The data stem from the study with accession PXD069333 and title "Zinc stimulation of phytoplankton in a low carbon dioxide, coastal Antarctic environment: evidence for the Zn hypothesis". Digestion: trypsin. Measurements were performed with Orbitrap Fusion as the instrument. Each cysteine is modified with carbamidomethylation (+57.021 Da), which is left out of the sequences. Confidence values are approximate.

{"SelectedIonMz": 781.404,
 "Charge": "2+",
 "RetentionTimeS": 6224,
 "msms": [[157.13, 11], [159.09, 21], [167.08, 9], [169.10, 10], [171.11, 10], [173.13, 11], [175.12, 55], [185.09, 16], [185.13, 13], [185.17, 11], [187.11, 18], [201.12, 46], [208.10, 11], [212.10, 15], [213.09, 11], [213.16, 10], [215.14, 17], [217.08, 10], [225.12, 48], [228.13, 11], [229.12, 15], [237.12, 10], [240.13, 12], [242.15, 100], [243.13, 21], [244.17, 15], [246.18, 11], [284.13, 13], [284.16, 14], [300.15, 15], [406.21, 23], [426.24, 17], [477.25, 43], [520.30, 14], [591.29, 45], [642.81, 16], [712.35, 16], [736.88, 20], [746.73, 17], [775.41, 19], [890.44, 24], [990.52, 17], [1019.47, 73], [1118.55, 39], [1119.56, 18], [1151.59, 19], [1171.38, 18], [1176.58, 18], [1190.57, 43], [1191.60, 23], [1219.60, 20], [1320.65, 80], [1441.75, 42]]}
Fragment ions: y(2) +VK at 246.18 | y(3) +C at 406.21 | y(4) +A at 477.25 | y(5) +N at 591.29 | y(7) +AI at 775.41 | y(8) +D at 890.44 | y(9) +E at 1019.47 | y(10) +V at 1118.55 | y(11) +T at 1219.60 | y(12) +T at 1320.65 | b(2) +IQ at 242.15 | b(2)-NH3 at 225.12 | b(4)-H2O at 426.24 | int(AI-CO) at 157.13 | int(TV-CO) at 173.13 | int(AI) at 185.13 | int(TV) at 201.12 | int(IN) at 228.13 | int(VE) at 229.12 | int(DAI) at 300.15
Ranking:
#1 IQTTVEDAINACVK (confidence 90%)
Mods: only the fixed ones
Formula: C65H112N18O24S
Calculated mass: 1560.7818 Da
Matched intensity: 53%
Observed mass: 1560.793 Da